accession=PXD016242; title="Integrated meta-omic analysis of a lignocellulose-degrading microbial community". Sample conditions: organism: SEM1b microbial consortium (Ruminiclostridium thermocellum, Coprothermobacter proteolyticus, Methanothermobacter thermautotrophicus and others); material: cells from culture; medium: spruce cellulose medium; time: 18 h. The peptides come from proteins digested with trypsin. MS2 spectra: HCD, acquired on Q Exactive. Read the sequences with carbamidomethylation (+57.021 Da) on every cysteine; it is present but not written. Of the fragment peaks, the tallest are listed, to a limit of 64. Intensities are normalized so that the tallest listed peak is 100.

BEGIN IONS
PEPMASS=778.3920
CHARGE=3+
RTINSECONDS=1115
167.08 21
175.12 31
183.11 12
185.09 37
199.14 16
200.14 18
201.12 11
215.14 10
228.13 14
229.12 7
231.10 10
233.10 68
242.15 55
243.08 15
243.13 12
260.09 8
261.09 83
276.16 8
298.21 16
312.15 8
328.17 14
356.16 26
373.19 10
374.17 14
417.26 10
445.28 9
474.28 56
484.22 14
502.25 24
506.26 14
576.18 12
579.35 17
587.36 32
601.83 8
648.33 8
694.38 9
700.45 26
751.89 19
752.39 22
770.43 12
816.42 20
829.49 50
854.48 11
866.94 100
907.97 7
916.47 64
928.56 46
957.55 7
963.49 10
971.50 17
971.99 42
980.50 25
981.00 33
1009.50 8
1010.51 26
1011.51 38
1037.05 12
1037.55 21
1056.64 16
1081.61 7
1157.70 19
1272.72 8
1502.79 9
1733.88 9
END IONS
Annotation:
175.12 y1 +R
417.26 y4 +GGK
474.28 y5 +G
587.36 y6 +L
700.45 y7 +L
829.49 y8 +E
928.56 y9 +V
1056.64 y10 +K
1157.70 y11 +T
579.35 y11^2
1272.72 y12 +D
694.38 y13^2 +D
1502.79 y14 +D
751.89 y14^2
816.42 y15^2 +E
866.94 y16^2 +T
916.47 y17^2 +V
980.50 y18^2 +Q
1037.05 y19^2 +I
261.09 b2 +EM
374.17 b3 +I
971.50 y18-H2O^2
971.99 y18-NH3^2
243.08 b2-H2O
356.16 b3-H2O
484.22 b4-H2O
233.10 a2
183.11 internal-VT-H2O
200.14 internal-QV-CO
201.12 internal-VT
215.14 internal-EL-CO
228.13 internal-QV
229.12 internal-VE
231.10 internal-TE
242.15 internal-IQ
243.13 internal-EL
373.19 internal-MIQ
752.39 y14^2 M+1
981.00 y18^2 M+1
1037.55 y19^2 M+1
Candidates, best first:
#1 EMIQVTEDDDTKVELLGGGKR (99%)
Calculated mass: 2332.1580 Da; Intensity explained: 76%; Bonds covered: 17 of 20; Measured neutral mass: 2332.154 Da; Order not fixed by the main ion series: E1-M2, G18-K20